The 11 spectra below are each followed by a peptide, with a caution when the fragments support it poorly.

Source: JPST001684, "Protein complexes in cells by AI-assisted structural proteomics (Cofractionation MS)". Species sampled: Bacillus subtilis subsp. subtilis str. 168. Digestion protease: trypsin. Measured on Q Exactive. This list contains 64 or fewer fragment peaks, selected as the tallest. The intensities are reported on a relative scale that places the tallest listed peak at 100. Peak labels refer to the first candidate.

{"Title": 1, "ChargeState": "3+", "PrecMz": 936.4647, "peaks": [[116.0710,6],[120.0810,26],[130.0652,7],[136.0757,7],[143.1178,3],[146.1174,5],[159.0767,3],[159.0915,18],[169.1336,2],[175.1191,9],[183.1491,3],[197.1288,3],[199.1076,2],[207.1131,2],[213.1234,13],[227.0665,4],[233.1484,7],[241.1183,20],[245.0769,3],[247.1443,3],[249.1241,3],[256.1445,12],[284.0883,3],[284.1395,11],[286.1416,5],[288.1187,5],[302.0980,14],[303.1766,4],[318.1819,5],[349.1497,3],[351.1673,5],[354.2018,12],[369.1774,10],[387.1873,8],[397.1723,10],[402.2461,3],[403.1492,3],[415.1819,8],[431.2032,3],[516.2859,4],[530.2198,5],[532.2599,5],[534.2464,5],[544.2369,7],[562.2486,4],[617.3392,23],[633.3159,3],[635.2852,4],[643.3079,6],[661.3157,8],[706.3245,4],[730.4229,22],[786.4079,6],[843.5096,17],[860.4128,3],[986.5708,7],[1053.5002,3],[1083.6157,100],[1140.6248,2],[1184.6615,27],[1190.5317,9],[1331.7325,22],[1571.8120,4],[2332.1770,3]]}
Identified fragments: y13 = 1571.8120; y13^2 = 786.4079; b2 +TG = 159.0767; b3 +E = 288.1187; Imm-F = 120.0810; Imm-Y = 136.0757
Best hit: TGEYVEFEAPLPEDMAE[+14.0157]LIENLRK 0.05 or TGEYVEFEAPLPEDMAELIE[+14.0157]NLRK 0.05 or TGEYVEFEAPLPEDMAELIENLR[+14.0157]K 0.05 or TGEYVEFEAPLPE[+14.0157]DMAELIENLRK 0.05 or something unlisted 0.80

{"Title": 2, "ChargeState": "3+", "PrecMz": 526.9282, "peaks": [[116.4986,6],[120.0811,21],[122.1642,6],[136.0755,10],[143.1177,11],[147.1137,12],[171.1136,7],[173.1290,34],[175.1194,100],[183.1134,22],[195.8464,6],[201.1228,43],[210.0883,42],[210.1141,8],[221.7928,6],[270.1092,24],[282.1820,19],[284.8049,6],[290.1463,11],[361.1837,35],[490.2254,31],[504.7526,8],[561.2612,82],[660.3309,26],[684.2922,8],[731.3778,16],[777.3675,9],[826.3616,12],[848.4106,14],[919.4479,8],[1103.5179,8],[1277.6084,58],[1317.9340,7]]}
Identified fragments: y1 +R = 175.1194; y2 +D = 290.1463; y3 +A = 361.1837; y4 +E = 490.2254; y5 +A = 561.2612; y6 +V = 660.3309; y7 +A = 731.3778; b2 +LS = 201.1228; b8 = 777.3675; b9 +A = 848.4106; b10 +A = 919.4479; b2-H2O = 183.1134; b3-H2O = 282.1820; a2 = 173.1290; int. AV-CO = 143.1177; int. AV = 171.1136
Best hit: LSVPGDIAAAVAEADR and an aluminium ion in place of three protons (+23.958 Da), position not fixed by the fragments 0.90

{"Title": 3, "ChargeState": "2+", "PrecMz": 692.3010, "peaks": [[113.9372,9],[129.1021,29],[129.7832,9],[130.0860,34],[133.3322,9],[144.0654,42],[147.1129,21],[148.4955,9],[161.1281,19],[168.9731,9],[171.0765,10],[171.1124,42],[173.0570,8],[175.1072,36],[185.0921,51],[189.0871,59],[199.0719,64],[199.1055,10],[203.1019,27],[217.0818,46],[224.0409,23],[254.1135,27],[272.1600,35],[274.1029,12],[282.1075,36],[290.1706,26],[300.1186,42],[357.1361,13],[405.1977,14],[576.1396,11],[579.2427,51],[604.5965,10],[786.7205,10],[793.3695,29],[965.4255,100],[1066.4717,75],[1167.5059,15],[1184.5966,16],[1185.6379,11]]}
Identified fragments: y1 +K = 147.1129; y2 +E[+14.0157] = 290.1706; y3 +D = 405.1977; y4 +C[+71.0371] = 579.2427; y6 +TL = 793.3695; y8 +GD = 965.4255; y9 +T = 1066.4717; b2 +DT = 217.0818; y1-H2O = 129.1021; y1-NH3 = 130.0860; y2-H2O = 272.1600; b2-H2O = 199.0719; b3-H2O = 300.1186; a2 = 189.0871; int. GD = 173.0570; int. TT-CO = 175.1072; int. TT-H2O = 185.0921; int. TT = 203.1019; int. TGD = 274.1029
Best hit: DTTTGDTLC[+71.0371]DE[+14.0157]K 0.40 or something unlisted 0.60

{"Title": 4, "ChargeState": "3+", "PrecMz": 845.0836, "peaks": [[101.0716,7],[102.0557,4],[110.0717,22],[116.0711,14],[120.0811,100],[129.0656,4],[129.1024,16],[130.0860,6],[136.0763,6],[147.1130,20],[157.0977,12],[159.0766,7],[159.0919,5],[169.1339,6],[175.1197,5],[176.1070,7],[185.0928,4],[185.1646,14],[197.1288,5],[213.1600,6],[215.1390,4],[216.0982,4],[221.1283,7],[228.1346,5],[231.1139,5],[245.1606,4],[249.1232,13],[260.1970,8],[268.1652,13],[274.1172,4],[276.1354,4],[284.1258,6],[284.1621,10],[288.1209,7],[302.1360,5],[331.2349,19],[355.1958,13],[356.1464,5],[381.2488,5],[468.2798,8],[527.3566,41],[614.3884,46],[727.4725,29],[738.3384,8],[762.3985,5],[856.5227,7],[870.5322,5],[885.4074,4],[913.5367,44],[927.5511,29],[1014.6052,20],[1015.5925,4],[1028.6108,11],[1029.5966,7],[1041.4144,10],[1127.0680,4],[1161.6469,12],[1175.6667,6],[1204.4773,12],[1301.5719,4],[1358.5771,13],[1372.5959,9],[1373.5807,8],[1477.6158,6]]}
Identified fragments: y1 +K = 147.1130; y2 +L = 260.1970; y3 +A = 331.2349; y5 +PV = 527.3566; y6 +S = 614.3884; y7 +I = 727.4725; y8 +E[+14.0157] = 870.5322; y9 +G = 927.5511; y10 +T = 1028.6108; y11 +F = 1175.6667; b2 +VG = 157.0977; b3 +A = 228.1346; b7 = 738.3384; b8 +F = 885.4074; b13 = 1358.5771; y1-NH3 = 130.0860; a2 = 129.1024; int. GA = 129.0656; int. TG = 159.0766; int. PV-CO = 169.1339; int. SP = 185.0928; int. PV = 197.1288; int. SGA = 216.0982; int. FT-CO = 221.1283; int. FT-H2O = 231.1139; int. FT = 249.1232; int. PVA = 268.1652; int. GAF = 276.1354; int. TGE[+14.0157]-H2O = 284.1258; int. SPV = 284.1621; int. TGE[+14.0157] = 302.1360; int. SPVA = 355.1958; int. PVAL = 381.2488; Imm-Q = 101.0716; Imm-E = 102.0557; Imm-H = 110.0717; Imm-F = 120.0811
Best hit: VGAQNMHFEESGAFTGE[+14.0157]ISPVALK 0.65 or VGAQNMHFEE[+14.0157]SGAFTGEISPVALK 0.10 or VGAQNMHFE[+14.0157]ESGAFTGEISPVALK 0.10 or something unlisted 0.15

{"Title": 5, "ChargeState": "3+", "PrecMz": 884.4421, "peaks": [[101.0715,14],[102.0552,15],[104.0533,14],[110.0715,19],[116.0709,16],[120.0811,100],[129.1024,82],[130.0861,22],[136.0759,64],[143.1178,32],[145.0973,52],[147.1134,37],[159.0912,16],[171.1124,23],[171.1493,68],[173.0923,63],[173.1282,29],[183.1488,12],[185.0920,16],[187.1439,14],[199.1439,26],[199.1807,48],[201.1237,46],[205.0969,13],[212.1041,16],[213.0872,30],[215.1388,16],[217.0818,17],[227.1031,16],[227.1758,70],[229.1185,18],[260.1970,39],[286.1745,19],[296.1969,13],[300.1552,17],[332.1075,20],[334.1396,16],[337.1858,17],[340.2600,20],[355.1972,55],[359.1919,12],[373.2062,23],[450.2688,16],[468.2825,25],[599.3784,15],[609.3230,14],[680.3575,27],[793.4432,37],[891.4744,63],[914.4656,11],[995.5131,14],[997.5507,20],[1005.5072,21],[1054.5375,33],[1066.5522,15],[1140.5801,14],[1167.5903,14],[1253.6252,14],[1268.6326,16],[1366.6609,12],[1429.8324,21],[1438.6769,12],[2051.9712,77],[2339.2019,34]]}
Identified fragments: y1 +K = 147.1134; y12 = 1438.6769; b2 +TA = 173.0923; b3 +I = 286.1745; b4 +S = 373.2062; b6 +LL = 599.3784; y1-H2O = 129.1024; y1-NH3 = 130.0861; b4-H2O = 355.1972; b5-H2O = 468.2825; a2 = 145.0973; int. DSE = 332.1075; Imm-E = 102.0552; Imm-M = 104.0533; Imm-Y = 136.0759
Best hit: TAISLLGLLDSEVDTMN[+0.9840]PEANYRK 0.45 or TAISLLGLLDSEVDTMNPEAN[+0.9840]YRK 0.20 or something unlisted 0.35

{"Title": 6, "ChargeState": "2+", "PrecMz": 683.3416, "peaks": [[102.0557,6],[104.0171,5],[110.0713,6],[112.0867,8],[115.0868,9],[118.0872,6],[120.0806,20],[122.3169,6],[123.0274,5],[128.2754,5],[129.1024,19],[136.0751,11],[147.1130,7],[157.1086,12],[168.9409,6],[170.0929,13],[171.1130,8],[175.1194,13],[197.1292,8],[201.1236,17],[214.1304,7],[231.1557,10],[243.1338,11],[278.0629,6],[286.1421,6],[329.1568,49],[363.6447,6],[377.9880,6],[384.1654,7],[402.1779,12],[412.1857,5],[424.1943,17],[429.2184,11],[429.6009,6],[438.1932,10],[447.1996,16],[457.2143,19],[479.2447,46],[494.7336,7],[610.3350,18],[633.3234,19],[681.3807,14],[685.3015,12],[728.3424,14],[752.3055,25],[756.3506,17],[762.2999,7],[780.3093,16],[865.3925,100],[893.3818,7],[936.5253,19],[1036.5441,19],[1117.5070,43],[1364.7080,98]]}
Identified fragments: y1 +V = 118.0872; y3 +E[+23.9581]L = 384.1654; y5 +II = 610.3350; y6 +A = 681.3807; b2 +RG = 214.1304; b3 +D = 329.1568; b5 +GA = 457.2143; b7 +PM = 685.3015; b8 +A = 756.3506; y4-H2O = 479.2447; b11-H2O = 1117.5070; a5 = 429.2184; Imm-R-NH3 = 112.0867
Best hit: RGDGAPMAIIELV with an aluminium ion in place of three protons (+23.958 Da) (unlocalised) 0.90

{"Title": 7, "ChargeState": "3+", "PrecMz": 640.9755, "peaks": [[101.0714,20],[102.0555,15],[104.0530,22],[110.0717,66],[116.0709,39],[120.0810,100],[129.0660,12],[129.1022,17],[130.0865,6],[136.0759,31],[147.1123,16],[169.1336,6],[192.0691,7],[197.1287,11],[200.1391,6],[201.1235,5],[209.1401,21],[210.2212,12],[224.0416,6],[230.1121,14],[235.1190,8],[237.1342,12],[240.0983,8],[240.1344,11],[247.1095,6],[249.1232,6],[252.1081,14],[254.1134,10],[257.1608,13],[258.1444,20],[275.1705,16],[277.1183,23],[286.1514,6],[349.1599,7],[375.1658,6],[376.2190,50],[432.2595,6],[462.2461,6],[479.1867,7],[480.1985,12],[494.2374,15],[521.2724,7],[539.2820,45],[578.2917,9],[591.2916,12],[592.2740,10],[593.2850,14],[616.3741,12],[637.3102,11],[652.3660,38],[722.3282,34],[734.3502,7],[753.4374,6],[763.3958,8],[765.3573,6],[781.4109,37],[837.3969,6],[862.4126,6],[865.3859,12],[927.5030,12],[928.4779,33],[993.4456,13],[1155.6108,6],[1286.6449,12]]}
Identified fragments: y1 +K = 147.1123; y2 +Q = 275.1705; y3 +T = 376.2190; y4 +Y = 539.2820; y5 +I = 652.3660; y6 +E = 781.4109; y7 +F = 928.4779; b4 = 480.1985; b5 +L = 593.2850; b6 +E = 722.3282; b7 +E[+14.0157] = 865.3859; b8 +Q = 993.4456; y1-H2O = 129.1022; y1-NH3 = 130.0865; y2-H2O = 257.1608; y2-NH3 = 258.1444; y4-H2O = 521.2724; y6-H2O = 763.3958; y9-H2O^2 = 591.2916; a7 = 837.3969; int. TQ = 230.1121; int. PH = 235.1190; int. FE-CO = 249.1232; int. HN = 252.1081; int. FE = 277.1183; int. PHN = 349.1599; int. PHNL = 462.2461; int. HNLE = 494.2374; int. PHNLEE[+14.0157] = 734.3502; Imm-Q = 101.0714; Imm-E = 102.0555; Imm-M = 104.0530; Imm-H = 110.0717; Imm-F = 120.0810; Imm-Y = 136.0759
Best hit: MPHNLEE[+14.0157]QFEIYTQK 0.85 or something unlisted 0.15

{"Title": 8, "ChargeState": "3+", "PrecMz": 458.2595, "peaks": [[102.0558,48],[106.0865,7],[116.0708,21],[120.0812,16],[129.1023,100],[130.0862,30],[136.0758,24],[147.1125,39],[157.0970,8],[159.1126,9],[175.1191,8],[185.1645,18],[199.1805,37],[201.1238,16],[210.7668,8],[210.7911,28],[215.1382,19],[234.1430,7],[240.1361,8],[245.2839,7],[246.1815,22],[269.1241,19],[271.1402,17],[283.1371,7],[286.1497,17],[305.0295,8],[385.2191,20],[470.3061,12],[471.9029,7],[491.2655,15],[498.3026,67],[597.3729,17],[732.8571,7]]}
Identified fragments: no assignments
Best hit: unknown

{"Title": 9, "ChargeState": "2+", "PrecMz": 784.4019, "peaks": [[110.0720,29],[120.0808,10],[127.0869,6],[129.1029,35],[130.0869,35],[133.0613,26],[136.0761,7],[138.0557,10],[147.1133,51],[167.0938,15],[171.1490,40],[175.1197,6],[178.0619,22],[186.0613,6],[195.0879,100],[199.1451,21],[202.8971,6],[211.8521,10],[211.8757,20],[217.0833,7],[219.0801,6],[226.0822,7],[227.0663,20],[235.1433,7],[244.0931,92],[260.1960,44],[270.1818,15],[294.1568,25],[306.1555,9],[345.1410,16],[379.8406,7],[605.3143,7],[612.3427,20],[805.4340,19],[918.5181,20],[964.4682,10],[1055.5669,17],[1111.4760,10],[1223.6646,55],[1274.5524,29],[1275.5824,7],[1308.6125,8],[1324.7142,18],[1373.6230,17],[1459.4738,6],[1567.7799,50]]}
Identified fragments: y1 +K = 147.1133; y2 +L = 260.1960; y5 +SQ[+0.9840]E = 605.3143; y7 +SL = 805.4340; y8 +L = 918.5181; y9 +H = 1055.5669; y11 +PA = 1223.6646; y11^2 = 612.3427; y12 +T = 1324.7142; b2 +DQ = 244.0931; b3 +T = 345.1410; b12 = 1308.6125; y1-H2O = 129.1029; y1-NH3 = 130.0869; b2-H2O = 226.0822; b2-NH3 = 227.0663; int. SQ[+0.9840] = 217.0833; int. PAH = 306.1555; Imm-H = 110.0720
Best hit: DQTPAHLSLSQ[+0.9840]ELK 0.95

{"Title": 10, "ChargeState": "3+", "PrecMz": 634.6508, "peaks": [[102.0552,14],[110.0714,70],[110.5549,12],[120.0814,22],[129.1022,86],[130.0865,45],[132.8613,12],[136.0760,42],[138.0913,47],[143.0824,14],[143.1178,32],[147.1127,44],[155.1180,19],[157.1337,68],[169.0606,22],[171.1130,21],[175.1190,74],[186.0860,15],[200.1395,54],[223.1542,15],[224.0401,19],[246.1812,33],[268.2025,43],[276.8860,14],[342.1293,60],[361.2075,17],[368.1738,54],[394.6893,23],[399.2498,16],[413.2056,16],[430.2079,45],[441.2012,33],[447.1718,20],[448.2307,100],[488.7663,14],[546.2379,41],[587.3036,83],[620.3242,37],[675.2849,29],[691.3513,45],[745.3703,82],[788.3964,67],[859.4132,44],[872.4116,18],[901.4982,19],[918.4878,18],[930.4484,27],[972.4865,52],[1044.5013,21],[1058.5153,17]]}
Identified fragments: no assignments
Best hit: no confident match

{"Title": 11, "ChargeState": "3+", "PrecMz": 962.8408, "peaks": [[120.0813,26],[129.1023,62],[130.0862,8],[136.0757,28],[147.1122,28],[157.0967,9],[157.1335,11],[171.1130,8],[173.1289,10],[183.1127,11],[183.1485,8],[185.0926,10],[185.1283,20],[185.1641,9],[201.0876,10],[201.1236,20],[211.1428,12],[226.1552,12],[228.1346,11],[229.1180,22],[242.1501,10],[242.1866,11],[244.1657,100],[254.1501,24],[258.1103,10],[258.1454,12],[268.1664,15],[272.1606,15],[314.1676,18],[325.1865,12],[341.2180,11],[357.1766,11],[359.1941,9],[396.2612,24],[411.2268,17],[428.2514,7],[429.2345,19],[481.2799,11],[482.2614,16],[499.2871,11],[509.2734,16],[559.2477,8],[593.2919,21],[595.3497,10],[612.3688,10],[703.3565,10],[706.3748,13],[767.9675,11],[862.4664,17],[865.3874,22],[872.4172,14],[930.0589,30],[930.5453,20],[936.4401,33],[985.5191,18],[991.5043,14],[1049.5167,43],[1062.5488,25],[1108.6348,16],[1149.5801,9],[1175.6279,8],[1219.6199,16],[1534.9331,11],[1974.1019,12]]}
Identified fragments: y1 +K = 147.1122; y5 = 593.2919; y7 +EE[+14.0157] = 865.3874; y8 +A = 936.4401; y9 +L = 1049.5167; y11 +AV = 1219.6199; b2 +ID = 229.1180; b4 +LS = 429.2345; y1-H2O = 129.1023; y1-NH3 = 130.0862; y2-H2O = 258.1454; y4-H2O = 428.2514; y9-CH4SO = 985.5191; b4-H2O = 411.2268; a2 = 201.1236; int. AAV = 242.1501; int. PGL = 268.1664; int. LAE = 314.1676; int. LKPG = 396.2612; int. PAFQD = 559.2477; Imm-F = 120.0813
Best hit: IDLSLKPGLPAFQDTAAVLAEE[+14.0157]M[+15.9949]AVEK 0.20 or IDLSLKPGLPAFQDTAAVLAE[+14.0157]EM[+15.9949]AVEK 0.20 or something unlisted 0.60